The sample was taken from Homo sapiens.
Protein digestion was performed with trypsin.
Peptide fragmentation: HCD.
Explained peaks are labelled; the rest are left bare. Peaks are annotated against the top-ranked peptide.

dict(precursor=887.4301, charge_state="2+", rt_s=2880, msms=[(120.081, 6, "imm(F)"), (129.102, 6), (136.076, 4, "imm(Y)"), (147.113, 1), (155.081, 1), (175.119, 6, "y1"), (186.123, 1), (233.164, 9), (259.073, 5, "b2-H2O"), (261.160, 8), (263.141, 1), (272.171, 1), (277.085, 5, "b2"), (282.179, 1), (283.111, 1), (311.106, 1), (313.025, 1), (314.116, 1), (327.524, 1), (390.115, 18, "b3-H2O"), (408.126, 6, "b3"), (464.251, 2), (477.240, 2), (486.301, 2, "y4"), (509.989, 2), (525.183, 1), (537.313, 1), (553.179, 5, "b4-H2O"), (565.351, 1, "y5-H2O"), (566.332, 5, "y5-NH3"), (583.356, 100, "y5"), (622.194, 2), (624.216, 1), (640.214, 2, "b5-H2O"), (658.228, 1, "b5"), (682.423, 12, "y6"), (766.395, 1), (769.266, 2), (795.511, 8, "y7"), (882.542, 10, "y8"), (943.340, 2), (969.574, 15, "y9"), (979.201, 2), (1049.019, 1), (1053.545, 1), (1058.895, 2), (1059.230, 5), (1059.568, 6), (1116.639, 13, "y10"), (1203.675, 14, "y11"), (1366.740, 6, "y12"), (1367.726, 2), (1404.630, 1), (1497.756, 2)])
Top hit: EM[+15.9949]MYSFSSLVPPTIR (0.99)
Modifications: oxidation on M2 | Theoretical neutral mass: 1772.8477 Da | Precursor mass error: -1.2 ppm | Matched intensity: 77% | Protein's organism: Homo sapiens | Order not fixed by the main ion series: E1-M2, P12-I14